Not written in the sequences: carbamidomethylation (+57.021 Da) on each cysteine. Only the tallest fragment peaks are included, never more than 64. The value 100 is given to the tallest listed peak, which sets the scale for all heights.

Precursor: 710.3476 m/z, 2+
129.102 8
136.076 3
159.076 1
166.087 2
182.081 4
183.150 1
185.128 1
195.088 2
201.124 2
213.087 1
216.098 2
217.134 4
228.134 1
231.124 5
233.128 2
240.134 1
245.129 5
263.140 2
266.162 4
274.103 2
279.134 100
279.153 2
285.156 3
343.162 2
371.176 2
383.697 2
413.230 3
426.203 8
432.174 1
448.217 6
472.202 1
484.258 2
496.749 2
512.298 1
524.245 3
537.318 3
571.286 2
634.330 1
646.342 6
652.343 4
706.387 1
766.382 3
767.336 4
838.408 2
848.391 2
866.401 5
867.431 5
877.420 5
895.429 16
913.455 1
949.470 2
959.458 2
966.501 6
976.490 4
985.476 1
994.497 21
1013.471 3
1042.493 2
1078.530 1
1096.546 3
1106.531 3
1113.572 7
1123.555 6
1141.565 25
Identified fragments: 182.081 [y1 +Y]; 279.134 [y2 +P]; 426.203 [y3 +F]; 266.162 [b2 +KH]; 537.318 [b5 +GTL]; 652.343 [b6 +D]; 766.382 [b7 +N]; 383.697 [b7++]; 895.429 [b8 +E]; 448.217 [b8++]; 994.497 [b9 +V]; 1141.565 [b10 +F]; 571.286 [b10++]; 634.330 [b6-H2O]; 877.420 [b8-H2O]; 976.490 [b9-H2O]; 1123.555 [b10-H2O]; 867.431 [a8]; 966.501 [a9]; 1113.572 [a10]; 159.076 [int. GT]; 195.088 [int. HG]; 217.134 [int. FP-CO]; 245.129 [int. FP]; 343.162 [int. LDN]; 472.202 [int. LDNE]; 136.076 [imm. Y]
Peptide call: KHGTLDNEVFPY - firm
Modified residues: none | Chemical formula: C65H94N16O20 | Theoretical neutral mass: 1418.6830 Da | Precursor mass error: -1.7 ppm | Share of listed intensity explained: 74% | Backbone bonds with an ion: 8 of 11 | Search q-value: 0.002 | Protein: FAD-dependent oxidoreductase domain-containing protein 1 (CELE_M04B2.4, Q21504) | Location: 81-92 | Cleavage: one end was not made by the enzyme

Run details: The origin of the sample is Caenorhabditis elegans. Sample details: strain: syp-4::ha(ie29); gfp::cosa-1(meIs8); genotype: HA-tagged SYP-4, GFP-tagged COSA-1; material: meiotic nuclei from germline; time: young adult (48 hours after L1); medium: peptone-enriched nematode growth medium with E. coli OP50; treatment: bait: anti-HA antibody (SYP-4::HA); extract: anti-HA immunoprecipitation, in-gel digestion. The proteins were cleaved with chymotrypsin.